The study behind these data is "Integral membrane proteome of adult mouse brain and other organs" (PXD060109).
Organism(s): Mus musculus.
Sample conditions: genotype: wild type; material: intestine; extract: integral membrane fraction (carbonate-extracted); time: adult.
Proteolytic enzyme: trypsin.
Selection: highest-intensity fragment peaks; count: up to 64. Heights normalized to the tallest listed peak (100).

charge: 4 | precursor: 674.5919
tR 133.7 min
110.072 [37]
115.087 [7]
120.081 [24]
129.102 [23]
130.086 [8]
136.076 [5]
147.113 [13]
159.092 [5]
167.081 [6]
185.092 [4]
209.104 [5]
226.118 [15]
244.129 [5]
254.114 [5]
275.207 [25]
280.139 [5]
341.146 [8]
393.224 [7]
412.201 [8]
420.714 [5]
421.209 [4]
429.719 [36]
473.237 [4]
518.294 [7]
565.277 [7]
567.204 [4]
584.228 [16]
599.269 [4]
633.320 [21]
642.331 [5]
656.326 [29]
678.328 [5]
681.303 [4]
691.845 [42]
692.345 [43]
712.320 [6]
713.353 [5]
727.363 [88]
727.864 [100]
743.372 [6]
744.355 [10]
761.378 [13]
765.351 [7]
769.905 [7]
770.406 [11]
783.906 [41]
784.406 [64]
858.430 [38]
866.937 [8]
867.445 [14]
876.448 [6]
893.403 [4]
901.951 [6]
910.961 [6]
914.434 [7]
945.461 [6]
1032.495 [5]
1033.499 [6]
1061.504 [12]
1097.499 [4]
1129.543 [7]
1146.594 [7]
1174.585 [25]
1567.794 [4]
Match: C(pyrocam)LWRPAFFLHAALPSSPQDQDKK (confidence 70%)
Neutral mass: 2694.338 Da
Fragment assignments:
110.072 [37] = Imm-H
115.087 [7] = ?
120.081 [24] = Imm-F
129.102 [23] = y1-H2O
130.086 [8] = y1-NH3
136.076 [5] = ?
147.113 [13] = y1
159.092 [5] = Imm-W
167.081 [6] = internal-PS-H2O
185.092 [4] = internal-PS
209.104 [5] = internal-HA
226.118 [15] = internal-PQ
244.129 [5] = internal-DK
254.114 [5] = ?
275.207 [25] = y2
280.139 [5] = internal-HAA
341.146 [8] = internal-PQD
393.224 [7] = internal-LHAA
412.201 [8] = ?
420.714 [5] = y7-H2O 2+
421.209 [4] = y7-NH3 2+
429.719 [36] = y7 2+
473.237 [4] = y8 2+
518.294 [7] = y4
565.277 [7] = y10 2+
567.204 [4] = ?
584.228 [16] = internal-PQDQD
599.269 [4] = b4
633.320 [21] = y5
642.331 [5] = ?
656.326 [29] = b10 2+
678.328 [5] = ?
681.303 [4] = ?
691.845 [42] = b11 2+
692.345 [43] = b11 2+ 13C
712.320 [6] = ?
713.353 [5] = ?
727.363 [88] = b12 2+
727.864 [100] = b12 2+ 13C
743.372 [6] = y6-H2O
744.355 [10] = y6-NH3
761.378 [13] = y6
765.351 [7] = ?
769.905 [7] = ?
770.406 [11] = ?
783.906 [41] = b13 2+
784.406 [64] = b13 2+ 13C
858.430 [38] = y7
866.937 [8] = b15-H2O 2+
867.445 [14] = b15-H2O 2+ 13C
876.448 [6] = ?
893.403 [4] = ?
901.951 [6] = ?
910.961 [6] = ?
914.434 [7] = b7
945.461 [6] = y8
1032.495 [5] = y9
1033.499 [6] = y9 13C
1061.504 [12] = b8
1097.499 [4] = ?
1129.543 [7] = y10
1146.594 [7] = a9
1174.585 [25] = b9
1567.794 [4] = ?